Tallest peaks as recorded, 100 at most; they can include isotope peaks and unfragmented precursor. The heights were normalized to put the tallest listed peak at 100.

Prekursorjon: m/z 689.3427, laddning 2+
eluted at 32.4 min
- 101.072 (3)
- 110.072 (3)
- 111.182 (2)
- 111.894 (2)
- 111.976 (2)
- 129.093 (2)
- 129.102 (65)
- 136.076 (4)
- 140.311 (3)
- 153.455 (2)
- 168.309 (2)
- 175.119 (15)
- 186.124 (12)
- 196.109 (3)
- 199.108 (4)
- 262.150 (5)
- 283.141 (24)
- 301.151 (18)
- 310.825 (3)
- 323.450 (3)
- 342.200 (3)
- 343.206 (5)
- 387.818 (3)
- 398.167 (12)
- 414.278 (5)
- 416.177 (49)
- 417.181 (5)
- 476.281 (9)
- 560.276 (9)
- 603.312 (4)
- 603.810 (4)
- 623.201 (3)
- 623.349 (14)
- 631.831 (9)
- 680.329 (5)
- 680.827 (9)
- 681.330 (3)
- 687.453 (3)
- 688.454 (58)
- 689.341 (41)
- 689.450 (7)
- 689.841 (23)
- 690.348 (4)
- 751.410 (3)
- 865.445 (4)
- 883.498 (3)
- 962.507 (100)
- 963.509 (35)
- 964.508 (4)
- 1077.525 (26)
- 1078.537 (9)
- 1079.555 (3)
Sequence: DGKDPNQFTISR
Chance of being right: 0.99
Mods: none; Chemical formula: C58H92N18O21; Calculated monoisotopic mass: 1376.6684 Da; Precursor error: +1.7 ppm; Explained intensity: 69%; Observed mass: 1376.671 Da; Residues the ladder does not order: T9-I10
What each peak is:
101.072	Imm-Q
175.119	y1+
186.124	int. GK
262.150	y2+
283.141	b3-H2O+
301.151	b3+
398.167	b4-H2O+
416.177	b4+
417.181	b4+ isotope
476.281	y4+
603.312	y10++
603.810	y10++ isotope
623.349	y5+
631.831	y11++
680.329	p-H2O++
680.827	p-NH3++
681.330	p-NH3++ isotope
689.341	p++
689.841	p++ isotope
690.348	p++ 2nd isotope
751.410	y6+
865.445	y7+
962.507	y8+
963.509	y8+ isotope
964.508	y8+ 2nd isotope
1077.525	y9+
1078.537	y9+ isotope

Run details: The sample analysed here came from Homo sapiens. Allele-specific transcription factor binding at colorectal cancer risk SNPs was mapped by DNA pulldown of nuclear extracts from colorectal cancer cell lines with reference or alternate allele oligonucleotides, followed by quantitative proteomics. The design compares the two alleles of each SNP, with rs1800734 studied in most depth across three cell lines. Nuclear extracts pulled down with allele-specific DNA baits, dimethyl labelled or label-free, digested; nanoLC-MS/MS on Q Exactive. Nuclear proteome by FASP and strong anion exchange fractionation, 4 h gradient. Digest: trypsin. The fragments were produced by HCD.